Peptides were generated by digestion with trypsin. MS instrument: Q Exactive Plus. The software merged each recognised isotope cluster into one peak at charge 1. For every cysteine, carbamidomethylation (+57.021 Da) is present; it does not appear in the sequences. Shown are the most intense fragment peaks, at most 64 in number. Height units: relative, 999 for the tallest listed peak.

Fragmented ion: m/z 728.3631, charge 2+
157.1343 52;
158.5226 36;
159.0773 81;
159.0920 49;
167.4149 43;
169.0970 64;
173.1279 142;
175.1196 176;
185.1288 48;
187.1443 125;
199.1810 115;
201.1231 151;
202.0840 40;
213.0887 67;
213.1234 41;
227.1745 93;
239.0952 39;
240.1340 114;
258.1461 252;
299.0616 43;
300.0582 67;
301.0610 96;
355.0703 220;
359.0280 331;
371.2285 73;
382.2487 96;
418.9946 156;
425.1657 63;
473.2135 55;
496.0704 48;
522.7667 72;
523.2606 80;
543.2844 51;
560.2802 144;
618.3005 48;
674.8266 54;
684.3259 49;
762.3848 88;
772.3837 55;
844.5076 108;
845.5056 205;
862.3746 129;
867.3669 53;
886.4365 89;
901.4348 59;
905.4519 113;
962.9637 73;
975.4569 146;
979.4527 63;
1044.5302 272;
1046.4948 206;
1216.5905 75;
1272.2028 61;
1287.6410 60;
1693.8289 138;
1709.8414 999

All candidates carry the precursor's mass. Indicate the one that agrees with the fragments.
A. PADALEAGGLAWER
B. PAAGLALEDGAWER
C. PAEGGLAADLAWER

B fits best.

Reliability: almost certain, 99%
Fragment assignments: 1046.4948 is y9, 175.1196 is y1, 975.4569 is y8, 862.3746 is y7, 240.1340 is b3, 1216.5905 is y11, 169.0970 is b2, 1287.6410 is y12, 473.2135 is y3-NH3, 159.0920 is Imm-W, 618.3005 is y5